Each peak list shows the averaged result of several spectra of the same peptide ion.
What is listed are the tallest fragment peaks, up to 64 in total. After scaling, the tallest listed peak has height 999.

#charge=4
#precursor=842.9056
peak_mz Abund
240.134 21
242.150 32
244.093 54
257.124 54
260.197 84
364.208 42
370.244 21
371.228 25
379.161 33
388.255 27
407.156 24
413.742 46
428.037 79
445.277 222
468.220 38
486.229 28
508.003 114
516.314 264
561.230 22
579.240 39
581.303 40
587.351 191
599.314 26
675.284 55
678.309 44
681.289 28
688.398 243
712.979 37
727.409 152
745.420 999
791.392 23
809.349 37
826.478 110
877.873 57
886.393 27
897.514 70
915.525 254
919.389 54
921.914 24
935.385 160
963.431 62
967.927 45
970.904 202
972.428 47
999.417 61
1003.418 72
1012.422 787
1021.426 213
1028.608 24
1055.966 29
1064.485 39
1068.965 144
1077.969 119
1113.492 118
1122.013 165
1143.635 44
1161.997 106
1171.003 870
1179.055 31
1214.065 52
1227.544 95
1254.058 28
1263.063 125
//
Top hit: DAGYTAVISHRS(+79.97)GETEDATIADLAVGTAAGQIK
Match probability: 0.35
Next best: DAGYTAVIS(+79.97)HRSGETEDATIADLAVGTAAGQIK, probability 0.35; DAGYTAVISHRSGET(+79.97)EDATIADLAVGTAAGQIK, probability 0.30
Same sequence; the site is what is uncertain.
Protein's organism: Escherichia coli
Identified fragments, taking the likeliest candidate: 745.420: y8 | 1171.003: b22 2+ | 1012.422: b19-H2O 2+ | 516.314: y5 | 915.525: y10 | 688.398: y7 | 445.277: y4 | 1021.426: b19 2+ | 970.904: b18 2+ | 587.351: y6 | 1122.013: b22-H3PO4 2+ | 935.385: b17 2+ | 727.409: y8-H2O | 1068.965: b20-H2O 2+ | 1263.063: b24 2+ | 1077.969: b20 2+ | 1113.492: b21 2+ | 826.478: y9-H2O | 1161.997: b22-H2O 2+ | 1227.544: b23 2+ | 260.197: y2 | 897.514: y10-H2O | 877.873: b16 2+ | 244.093: b3 | 257.124: AGQ internal | 1214.065: b24-H3PO4 2+ | 413.742: y9-H2O 2+ | 678.309: b7 | 1143.635: y12 | 364.208: y8-H2O 2+ | 579.240: b6 | 379.161: a4 | 242.150: QI internal | 681.289: b19 3+ | 1254.058: b24-H2O 2+ | 886.393: b17-H3PO4 2+ | 388.255: y3 | 371.228: y3-NH3 | 407.156: b4 | 921.914: b18-H3PO4 2+ | 1028.608: y11 | 791.392: b8 | 561.230: b6-H2O | 370.244: y3-H2O

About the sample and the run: The biological source of the sample is Escherichia coli. The spectra were recorded with HCD fragmentation.